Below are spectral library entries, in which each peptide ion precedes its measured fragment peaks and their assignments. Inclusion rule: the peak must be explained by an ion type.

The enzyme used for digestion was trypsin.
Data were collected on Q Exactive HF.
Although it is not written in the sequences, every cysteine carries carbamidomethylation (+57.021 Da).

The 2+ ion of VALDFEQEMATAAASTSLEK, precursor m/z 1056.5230
147.113 -- 18 [y1], 171.113 -- 100 [b2], 212.104 -- 9 [AAS-H2O internal], 230.116 -- 8 [AAS internal], 258.145 -- 23 [y2-H2O], 276.159 -- 20 [y2], 284.198 -- 12 [b3], 300.156 -- 48 [ALD internal],
369.142 -- 9 [EQE-H2O internal], 376.186 -- 19 [LDF internal], 387.154 -- 9 [EQE internal], 389.240 -- 12 [y3], 392.145 -- 22 [DFE internal], 399.225 -- 42 [b4], 405.177 -- 17 [FEQ internal], 447.224 -- 17 [ALDF internal],
476.273 -- 36 [y4], 520.207 -- 8 [DFEQ internal], 534.223 -- 10 [FEQE internal], 546.298 -- 11 [b5], 577.322 -- 19 [y5], 664.354 -- 48 [y6], 735.391 -- 39 [y7], 806.430 -- 43 [y8],
877.464 -- 34 [y9], 932.446 -- 10 [b8], 978.519 -- 38 [y10], 1049.555 -- 40 [y11], 1180.586 -- 23 [y12], 1309.627 -- 10 [y13]
Estimated confidence: very strong

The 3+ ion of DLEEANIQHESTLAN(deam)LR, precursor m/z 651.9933
158.093 -- 2 [y1-NH3], 173.093 -- 2 [EA-CO internal], 175.119 -- 10 [y1], 186.088 -- 7 [AN internal], 200.140 -- 5 [NI-CO internal], 201.086 -- 2 [EA internal], 201.124 -- 100 [a2], 211.108 -- 3 [b2-H2O],
215.140 -- 2 [TL internal], 228.135 -- 2 [NI internal], 229.119 -- 24 [b2], 231.099 -- 3 [EE-CO internal], 241.082 -- 4 [EE-H2O internal], 242.150 -- 2 [IQ internal], 243.133 -- 3 [LE internal], 249.099 -- 3 [HE-H2O internal],
259.093 -- 6 [EE internal], 267.109 -- 3 [HE internal], 271.177 -- 3 [y2-NH3], 288.203 -- 52 [y2], 297.121 -- 3 [EAN-H2O internal], 299.173 -- 2 [ANI internal], 312.121 -- 3 [EEA-H2O internal], 315.130 -- 5 [EAN internal],
330.131 -- 2 [EEA internal], 340.152 -- 1 [b3-H2O], 358.162 -- 5 [b3], 403.230 -- 2 [y3], 444.175 -- 2 [EEAN internal], 474.268 -- 4 [y4], 487.208 -- 2 [b4], 521.275 -- 5 [y9²⁺],
576.298 -- 4 [y10-H2O²⁺], 587.349 -- 3 [y5], 641.844 -- 2 [y11²⁺], 688.408 -- 3 [y6], 690.348 -- 2 [y12-NH3²⁺], 698.868 -- 3 [y12²⁺], 699.365 -- 3 [y12²⁺+i], 734.385 -- 5 [y13²⁺],
734.886 -- 5 [y13²⁺+i], 775.435 -- 11 [y7], 789.905 -- 3 [y14-H2O²⁺], 790.407 -- 3 [y14-H2O²⁺+i], 798.911 -- 5 [y14²⁺], 854.423 -- 4 [y15-H2O²⁺], 863.423 -- 5 [y15²⁺], 863.930 -- 7 [y15²⁺+i],
904.477 -- 12 [y8], 1041.538 -- 15 [y9], 1151.595 -- 2 [y10-H2O], 1152.579 -- 4 [y10-NH3], 1169.593 -- 10 [y10]
Estimated confidence: very strong

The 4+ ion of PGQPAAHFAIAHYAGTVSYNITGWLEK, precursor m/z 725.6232
200.140 -- 15 [NI-CO internal], 201.124 -- 42 [TV internal], 215.140 -- 34 [IT internal], 228.135 -- 9 [NI internal], 235.108 -- 11 [YA internal], 240.134 -- 16 [PAA internal], 243.134 -- 34 [LE internal], 255.148 -- 12 [a3],
258.145 -- 15 [y2-H2O], 276.157 -- 13 [y2], 278.116 -- 11 [YN internal], 283.140 -- 43 [b3], 330.168 -- 15 [b7²⁺], 345.156 -- 22 [TGW internal], 389.242 -- 27 [y3], 497.253 -- 13 [b15³⁺],
522.274 -- 13 [b6], 531.275 -- 9 [b11²⁺], 575.318 -- 10 [y4], 599.810 -- 29 [b12²⁺], 632.342 -- 53 [y5], 646.830 -- 9 [y11-NH3²⁺], 659.326 -- 11 [b7], 681.345 -- 22 [b13²⁺],
716.864 -- 15 [b14²⁺], 717.365 -- 21 [b14²⁺+i], 733.390 -- 100 [y6], 745.371 -- 14 [b15²⁺], 786.889 -- 35 [b16-H2O²⁺], 787.397 -- 40 [b16-H2O²⁺+i], 795.893 -- 22 [b16²⁺], 836.424 -- 22 [b17-H2O²⁺],
846.474 -- 32 [y7], 877.435 -- 10 [b9], 879.939 -- 33 [b18-H2O²⁺], 880.442 -- 50 [b18-NH3²⁺], 888.948 -- 14 [b18²⁺], 889.444 -- 20 [b18²⁺+i], 960.512 -- 30 [y8], 990.519 -- 9 [b10],
1027.499 -- 17 [b20²⁺], 1027.996 -- 27 [b20²⁺+i], 1061.554 -- 24 [b11], 1123.582 -- 9 [y9], 1210.625 -- 30 [y10]
Estimated confidence: very strong